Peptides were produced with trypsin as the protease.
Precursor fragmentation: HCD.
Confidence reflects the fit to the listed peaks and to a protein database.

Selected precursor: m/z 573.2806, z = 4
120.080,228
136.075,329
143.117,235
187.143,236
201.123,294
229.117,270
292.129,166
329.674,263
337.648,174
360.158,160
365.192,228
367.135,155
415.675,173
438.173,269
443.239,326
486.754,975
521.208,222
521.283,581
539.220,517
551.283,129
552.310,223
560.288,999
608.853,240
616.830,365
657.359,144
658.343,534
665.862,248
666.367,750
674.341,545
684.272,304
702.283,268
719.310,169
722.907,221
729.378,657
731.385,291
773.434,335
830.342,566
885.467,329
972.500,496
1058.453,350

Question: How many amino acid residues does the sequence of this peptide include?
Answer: Number of residues: 21.

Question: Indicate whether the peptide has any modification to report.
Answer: No reportable modification.

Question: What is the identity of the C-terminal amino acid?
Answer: Arginine, R.

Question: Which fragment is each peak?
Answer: imm. F (120.080), imm. Y (136.075), LD-CO internal (201.123), LD internal (229.117), YQ internal (292.129), y6++ (329.674), y7++ (365.192), b3 (367.135), b7++ (415.675), b4 (438.173), y9++ (443.239), y10++ (486.754), b5-H2O (521.208), y5 (521.283), b5 (539.220), y11-H2O++ (551.283), y11++ (560.288), y12++ (616.830), y6 (658.343), y13++ (674.341), b6-H2O (684.272), b6 (702.283), y7 (729.378), b7 (830.342), y9 (885.467), y10 (972.500), b9 (1058.453)

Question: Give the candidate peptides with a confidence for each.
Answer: DNHATYQLDLFSGVAHGFAAR
Reliability: very high

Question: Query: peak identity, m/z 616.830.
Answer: The signal at m/z 616.830 corresponds to y12++, namely the last 12 residues (LFSGVAHGFAAR), charge 2+.

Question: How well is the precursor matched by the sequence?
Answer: Expected m/z 573.2804; deviation +0.3 ppm.

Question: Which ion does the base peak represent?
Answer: You are looking at y11++ at m/z 560.288, which corresponds to the last 11 residues (FSGVAHGFAAR), charge 2+.